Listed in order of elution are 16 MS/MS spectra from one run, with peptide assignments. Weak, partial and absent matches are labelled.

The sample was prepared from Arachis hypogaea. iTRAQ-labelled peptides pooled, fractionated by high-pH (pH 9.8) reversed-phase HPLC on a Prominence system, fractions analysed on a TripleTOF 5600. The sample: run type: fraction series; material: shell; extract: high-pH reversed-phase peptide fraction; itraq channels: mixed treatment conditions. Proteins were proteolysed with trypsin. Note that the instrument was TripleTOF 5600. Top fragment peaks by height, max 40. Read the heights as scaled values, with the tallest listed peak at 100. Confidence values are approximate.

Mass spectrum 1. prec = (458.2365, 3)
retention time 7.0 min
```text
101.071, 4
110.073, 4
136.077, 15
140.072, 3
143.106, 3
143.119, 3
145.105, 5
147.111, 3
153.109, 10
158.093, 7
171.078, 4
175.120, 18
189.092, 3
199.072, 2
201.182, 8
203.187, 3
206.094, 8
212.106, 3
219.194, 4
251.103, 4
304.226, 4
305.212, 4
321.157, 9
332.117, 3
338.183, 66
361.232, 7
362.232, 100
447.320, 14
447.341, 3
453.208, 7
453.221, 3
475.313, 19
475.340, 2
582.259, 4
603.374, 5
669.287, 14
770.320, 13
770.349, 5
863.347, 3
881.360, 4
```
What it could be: {"(+304.21)-GIQTSEDYR": "near certain, 99%"}
PTMs: an iTRAQ 8-plex tag on the N-terminus
Error: -4.4 ppm
Fragment ions:
101.071,immonium Q
136.077,immonium Y
158.093,y1-17
175.120,y1
305.212,whole tag
321.157,y2-17
338.183,y2
362.232,b1
447.320,a2
453.208,y3
475.313,b2
582.259,y4
603.374,b3
669.287,y5
770.320,y6
881.360,y7-17

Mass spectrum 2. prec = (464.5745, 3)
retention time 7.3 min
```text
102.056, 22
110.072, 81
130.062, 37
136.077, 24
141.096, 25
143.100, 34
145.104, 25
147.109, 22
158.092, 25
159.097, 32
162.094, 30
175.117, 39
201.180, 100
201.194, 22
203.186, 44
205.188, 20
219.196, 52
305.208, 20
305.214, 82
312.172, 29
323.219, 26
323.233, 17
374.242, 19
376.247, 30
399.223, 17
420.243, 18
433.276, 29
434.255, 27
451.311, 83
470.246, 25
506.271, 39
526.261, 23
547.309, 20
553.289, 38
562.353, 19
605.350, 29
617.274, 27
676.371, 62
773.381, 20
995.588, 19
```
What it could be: {"(+304.21)-AGWGVM(+15.99)ASHR": "near certain, 99%"}
PTMs: an iTRAQ 8-plex tag on the N-terminus and oxidation on M6
Error: -4.7 ppm
Fragment ions:
110.072,immonium H
158.092,y1-17
175.117,y1
312.172,y2
376.247,b1
433.276,b2
470.246,y4
617.274,y5
676.371,b4
773.381,y7

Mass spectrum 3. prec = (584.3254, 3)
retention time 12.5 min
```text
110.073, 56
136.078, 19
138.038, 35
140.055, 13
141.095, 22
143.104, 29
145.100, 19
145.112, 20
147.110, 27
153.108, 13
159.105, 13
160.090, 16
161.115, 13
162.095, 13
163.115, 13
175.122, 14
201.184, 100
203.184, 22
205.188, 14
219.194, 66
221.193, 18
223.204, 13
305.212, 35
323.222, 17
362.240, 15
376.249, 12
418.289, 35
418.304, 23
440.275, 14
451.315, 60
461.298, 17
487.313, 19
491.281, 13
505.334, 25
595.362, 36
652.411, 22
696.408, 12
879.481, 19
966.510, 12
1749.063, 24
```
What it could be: {"(+304.21)-ISFTGSSATGSK(+304.21)": "very likely, 90%"}
PTMs: an iTRAQ 8-plex tag on the N-terminus and an iTRAQ 8-plex tag on K12
Error: -10.2 ppm
Fragment ions:
305.212,whole tag
418.304,b1
451.315,y1
487.313,b2-18
505.334,b2
595.362,y3
696.408,y4
879.481,b6-18
966.510,b7-18

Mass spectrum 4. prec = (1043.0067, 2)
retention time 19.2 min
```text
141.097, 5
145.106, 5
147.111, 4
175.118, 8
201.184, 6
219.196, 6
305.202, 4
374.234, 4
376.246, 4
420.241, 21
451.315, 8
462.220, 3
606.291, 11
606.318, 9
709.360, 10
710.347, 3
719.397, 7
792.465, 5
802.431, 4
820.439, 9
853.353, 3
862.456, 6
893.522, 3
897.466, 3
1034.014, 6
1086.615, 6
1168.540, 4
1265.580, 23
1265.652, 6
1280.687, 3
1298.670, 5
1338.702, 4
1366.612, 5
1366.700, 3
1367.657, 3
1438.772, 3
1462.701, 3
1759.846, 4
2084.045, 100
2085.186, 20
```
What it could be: {"(+304.21)-DGEITPGISSDEYIER": "very likely, 90%"}
PTMs: an iTRAQ 8-plex tag on the N-terminus
Error: -10.9 ppm
Fragment ions:
175.118,y1
420.241,b1
709.360,y5
719.397,b4
802.431,b5-18
820.439,b5
1034.014,precursor-18^2
1168.540,y10
1265.580,y11
1462.701,y13-17

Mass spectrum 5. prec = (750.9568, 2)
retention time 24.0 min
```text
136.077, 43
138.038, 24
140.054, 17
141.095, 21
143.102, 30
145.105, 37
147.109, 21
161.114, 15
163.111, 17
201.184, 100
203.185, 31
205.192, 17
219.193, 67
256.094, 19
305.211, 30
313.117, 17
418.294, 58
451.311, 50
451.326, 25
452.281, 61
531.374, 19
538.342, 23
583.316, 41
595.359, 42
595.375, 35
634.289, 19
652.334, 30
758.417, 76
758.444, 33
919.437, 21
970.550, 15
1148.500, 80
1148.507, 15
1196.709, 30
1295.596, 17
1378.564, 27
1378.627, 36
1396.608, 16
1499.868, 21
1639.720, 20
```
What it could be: {"(+304.21)-IIIDGSFK(+304.21)": "likely, 80%", "(+304.21)-IINYLEK(+304.21)": "long shot, 10%"}
Fragment ions (first sequence):
305.211,whole tag
418.294,b1
451.311,y1
531.374,b2
970.550,y6

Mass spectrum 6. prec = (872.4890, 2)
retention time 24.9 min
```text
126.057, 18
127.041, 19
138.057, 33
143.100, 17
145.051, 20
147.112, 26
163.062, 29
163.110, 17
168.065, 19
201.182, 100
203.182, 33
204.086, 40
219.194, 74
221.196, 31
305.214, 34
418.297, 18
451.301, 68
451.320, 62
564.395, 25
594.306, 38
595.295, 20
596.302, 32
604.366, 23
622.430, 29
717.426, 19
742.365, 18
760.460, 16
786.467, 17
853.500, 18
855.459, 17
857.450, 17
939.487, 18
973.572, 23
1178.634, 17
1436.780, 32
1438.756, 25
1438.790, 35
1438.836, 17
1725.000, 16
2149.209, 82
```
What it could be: {"(+304.21)-LGEGVMPASFK(+304.21)": "very likely, 90%"}
PTMs: an iTRAQ 8-plex tag on the N-terminus and an iTRAQ 8-plex tag on K11
Error: -12.4 ppm
Fragment ions:
305.214,whole tag
418.297,b1
451.320,y1
604.366,b3
760.460,b5
853.500,y5

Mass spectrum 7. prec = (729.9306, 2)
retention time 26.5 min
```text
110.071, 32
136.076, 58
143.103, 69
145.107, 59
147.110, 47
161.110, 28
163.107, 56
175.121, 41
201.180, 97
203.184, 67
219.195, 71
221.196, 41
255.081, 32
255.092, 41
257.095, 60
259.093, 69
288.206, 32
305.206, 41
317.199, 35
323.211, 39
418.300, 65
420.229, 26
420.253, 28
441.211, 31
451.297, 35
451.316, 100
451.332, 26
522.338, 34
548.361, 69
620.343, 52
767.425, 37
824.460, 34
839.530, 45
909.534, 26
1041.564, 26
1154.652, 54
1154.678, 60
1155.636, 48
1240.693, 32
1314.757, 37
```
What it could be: {"(+304.21)-ISDFGLAK(+304.21)": "toss-up, 50%", "(+304.21)-LSDFGLAK(+304.21)": "toss-up, 50%"}
Fragment ions (first sequence):
418.300,b1
451.316,y1
620.343,b3
767.425,b4
824.460,b5
839.530,y5

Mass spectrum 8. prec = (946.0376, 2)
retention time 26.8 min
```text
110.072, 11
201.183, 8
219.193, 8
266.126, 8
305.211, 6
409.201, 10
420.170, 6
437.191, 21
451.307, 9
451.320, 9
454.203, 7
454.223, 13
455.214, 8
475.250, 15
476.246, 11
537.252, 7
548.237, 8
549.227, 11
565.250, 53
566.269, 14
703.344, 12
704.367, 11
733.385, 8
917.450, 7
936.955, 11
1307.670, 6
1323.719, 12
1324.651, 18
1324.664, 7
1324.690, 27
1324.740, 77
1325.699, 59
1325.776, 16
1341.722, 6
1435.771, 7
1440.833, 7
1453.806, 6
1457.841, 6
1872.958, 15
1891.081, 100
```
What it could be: {"(+304.21)-EGLEHMVQLVK(+304.21)": "very likely, 90%"}
PTMs: an iTRAQ 8-plex tag on the N-terminus and an iTRAQ 8-plex tag on K11
Error: -13.3 ppm
Fragment ions:
110.072,immonium H
305.211,whole tag
451.320,y1
1323.719,b9-18
1324.690,b9-17
1341.722,b9
1440.833,y10-17
1457.841,y10
1891.081,precursor

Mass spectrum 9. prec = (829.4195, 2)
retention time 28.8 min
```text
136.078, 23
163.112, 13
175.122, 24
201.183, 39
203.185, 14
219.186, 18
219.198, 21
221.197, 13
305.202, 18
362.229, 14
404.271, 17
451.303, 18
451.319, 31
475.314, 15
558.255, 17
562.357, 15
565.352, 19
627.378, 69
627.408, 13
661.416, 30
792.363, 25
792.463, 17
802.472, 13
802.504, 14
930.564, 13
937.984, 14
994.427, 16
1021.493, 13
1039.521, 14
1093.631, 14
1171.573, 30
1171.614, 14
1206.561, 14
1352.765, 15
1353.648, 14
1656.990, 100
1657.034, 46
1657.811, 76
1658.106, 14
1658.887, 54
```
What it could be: {"(+304.21)-FLVSDSFPGNDR": "very likely, 90%"}
PTMs: an iTRAQ 8-plex tag on the N-terminus
Error: -10.2 ppm
Fragment ions:
175.122,y1
558.255,y5
792.363,y7
994.427,y9
1206.561,y11

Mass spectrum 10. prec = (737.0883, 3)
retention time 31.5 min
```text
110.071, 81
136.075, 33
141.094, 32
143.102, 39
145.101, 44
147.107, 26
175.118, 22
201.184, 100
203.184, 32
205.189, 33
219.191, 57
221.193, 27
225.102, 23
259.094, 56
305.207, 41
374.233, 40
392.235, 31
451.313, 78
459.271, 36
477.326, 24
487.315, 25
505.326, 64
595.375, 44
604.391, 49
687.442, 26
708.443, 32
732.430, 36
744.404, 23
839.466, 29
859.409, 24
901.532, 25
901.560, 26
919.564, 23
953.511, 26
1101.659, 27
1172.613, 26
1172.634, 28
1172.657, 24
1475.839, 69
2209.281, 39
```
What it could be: {"(+304.21)-SLVTLTLSHNMLSGK(+304.21)": "very likely, 90%"}
PTMs: an iTRAQ 8-plex tag on the N-terminus and an iTRAQ 8-plex tag on K15
Error: -15.0 ppm
Fragment ions:
110.071,immonium H
392.235,b1
451.313,y1
477.326,a2
487.315,b2-18
505.326,b2
595.375,y3
604.391,b3
687.442,b4-18
708.443,y4
744.404,y11-17^2
901.560,b6-18
919.564,b6
953.511,y6
1101.659,b8-18

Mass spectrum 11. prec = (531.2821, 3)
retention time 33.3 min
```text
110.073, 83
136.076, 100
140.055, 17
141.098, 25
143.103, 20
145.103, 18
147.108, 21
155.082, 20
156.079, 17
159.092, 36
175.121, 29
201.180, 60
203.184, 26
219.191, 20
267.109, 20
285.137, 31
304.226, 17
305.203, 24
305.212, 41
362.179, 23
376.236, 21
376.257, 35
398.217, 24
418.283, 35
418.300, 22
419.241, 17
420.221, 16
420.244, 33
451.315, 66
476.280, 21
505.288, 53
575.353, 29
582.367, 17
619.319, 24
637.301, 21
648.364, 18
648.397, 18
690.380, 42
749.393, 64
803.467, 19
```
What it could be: {"(+304.21)-LTEYVFHLEH": "toss-up, 40%"}
Fragment ions:
110.073,immonium H
136.076,immonium Y
156.079,y1
267.109,y2-18
305.212,whole tag
398.217,int. FHL
418.300,b1
648.397,b3

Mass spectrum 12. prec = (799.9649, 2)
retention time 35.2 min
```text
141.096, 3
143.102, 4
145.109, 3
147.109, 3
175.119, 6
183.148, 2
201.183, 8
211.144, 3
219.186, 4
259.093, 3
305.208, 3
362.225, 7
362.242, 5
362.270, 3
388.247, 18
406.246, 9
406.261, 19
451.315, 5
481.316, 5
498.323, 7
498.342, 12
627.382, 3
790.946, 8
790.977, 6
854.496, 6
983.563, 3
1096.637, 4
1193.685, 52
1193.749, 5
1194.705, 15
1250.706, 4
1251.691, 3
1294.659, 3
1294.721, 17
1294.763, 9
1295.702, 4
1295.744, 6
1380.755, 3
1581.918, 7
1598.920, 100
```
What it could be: {"(+304.21)-TPLENLEPILR": "near certain, 99%"}
PTMs: an iTRAQ 8-plex tag on the N-terminus
Error: -12.1 ppm
Fragment ions:
175.119,y1
362.225,y6-17^2
406.261,b1
481.316,y4-17
498.342,y4
627.382,y5
790.977,precursor-18^2
983.563,y8
1096.637,y9
1193.685,y10
1294.721,b9-17

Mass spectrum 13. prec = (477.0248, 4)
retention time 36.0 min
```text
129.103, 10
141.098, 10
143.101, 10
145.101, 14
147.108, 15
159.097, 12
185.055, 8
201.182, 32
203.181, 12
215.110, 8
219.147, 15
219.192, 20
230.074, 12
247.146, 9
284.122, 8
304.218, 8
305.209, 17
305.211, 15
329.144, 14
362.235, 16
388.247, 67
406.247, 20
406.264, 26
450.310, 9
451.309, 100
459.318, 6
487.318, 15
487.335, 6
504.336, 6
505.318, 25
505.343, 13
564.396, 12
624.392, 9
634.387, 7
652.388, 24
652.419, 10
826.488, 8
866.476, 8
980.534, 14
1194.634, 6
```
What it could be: {"(+304.21)-TVFVDNVDFLK(+304.21)": "near certain, 99%"}
PTMs: an iTRAQ 8-plex tag on the N-terminus and an iTRAQ 8-plex tag on K11
Error: -8.8 ppm
Fragment ions:
305.209,whole tag
406.264,b1
451.309,y1
487.318,b2-18
505.318,b2
564.396,y2
624.392,a3
634.387,b3-18
652.388,b3
826.488,y4
866.476,b5
980.534,b6
1194.634,b8

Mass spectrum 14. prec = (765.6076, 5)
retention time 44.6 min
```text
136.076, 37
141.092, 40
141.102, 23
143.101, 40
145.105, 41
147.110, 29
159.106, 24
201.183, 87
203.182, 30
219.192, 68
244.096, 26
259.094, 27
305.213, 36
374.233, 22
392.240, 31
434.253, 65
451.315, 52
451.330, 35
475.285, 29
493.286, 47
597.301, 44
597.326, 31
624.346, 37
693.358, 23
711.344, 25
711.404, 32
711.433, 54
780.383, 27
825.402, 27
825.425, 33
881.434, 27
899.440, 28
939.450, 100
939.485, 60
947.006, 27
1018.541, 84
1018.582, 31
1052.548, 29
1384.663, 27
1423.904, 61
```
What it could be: {"(+304.21)-STMSSTEENLENIAIFNVDPALK(+304.21)PYK(+304.21)": "toss-up, 60%"}
Fragment ions:
136.076,immonium Y
305.213,whole tag
392.240,b1
451.315,y1
475.285,b2-18
493.286,b2
693.358,b4-18
711.433,y3
780.383,b5-18
881.434,b6-18
899.440,b6
1384.663,b10

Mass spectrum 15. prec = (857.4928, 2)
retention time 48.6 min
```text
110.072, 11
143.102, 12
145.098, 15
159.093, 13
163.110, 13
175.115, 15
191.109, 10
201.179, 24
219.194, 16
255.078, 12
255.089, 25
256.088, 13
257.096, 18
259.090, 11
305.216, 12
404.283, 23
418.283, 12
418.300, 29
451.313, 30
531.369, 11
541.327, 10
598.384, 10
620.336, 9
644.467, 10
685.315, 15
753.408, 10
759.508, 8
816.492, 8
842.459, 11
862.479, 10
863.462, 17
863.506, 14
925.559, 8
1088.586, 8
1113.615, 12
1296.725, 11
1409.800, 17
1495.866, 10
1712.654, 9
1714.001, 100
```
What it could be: {"(+304.21)-LILDIEDFK(+304.21)": "very likely, 90%"}
PTMs: an iTRAQ 8-plex tag on the N-terminus and an iTRAQ 8-plex tag on K9
Error: -27.0 ppm
Fragment ions:
418.300,b1
451.313,y1
598.384,y2
644.467,b3
842.459,y4
1296.725,y8

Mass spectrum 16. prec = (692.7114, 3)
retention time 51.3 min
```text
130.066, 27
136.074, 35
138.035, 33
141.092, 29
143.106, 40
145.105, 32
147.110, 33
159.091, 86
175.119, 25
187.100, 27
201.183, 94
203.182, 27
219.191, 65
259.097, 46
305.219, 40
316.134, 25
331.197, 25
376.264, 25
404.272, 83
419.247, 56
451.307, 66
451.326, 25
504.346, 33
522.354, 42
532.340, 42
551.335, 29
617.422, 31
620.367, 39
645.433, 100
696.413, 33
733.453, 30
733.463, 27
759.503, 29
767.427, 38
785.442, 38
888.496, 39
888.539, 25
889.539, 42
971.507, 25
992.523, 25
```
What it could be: {"(+304.21)-VFSFWLSGDPNAK(+304.21)": "very likely, 90%"}
PTMs: an iTRAQ 8-plex tag on the N-terminus and an iTRAQ 8-plex tag on K13
Error: -8.5 ppm
Fragment ions:
159.091,immonium W
451.326,y1
504.346,y2-18
522.354,y2
620.367,b3-18
733.453,y4
767.427,b4-18
785.442,b4
992.523,y7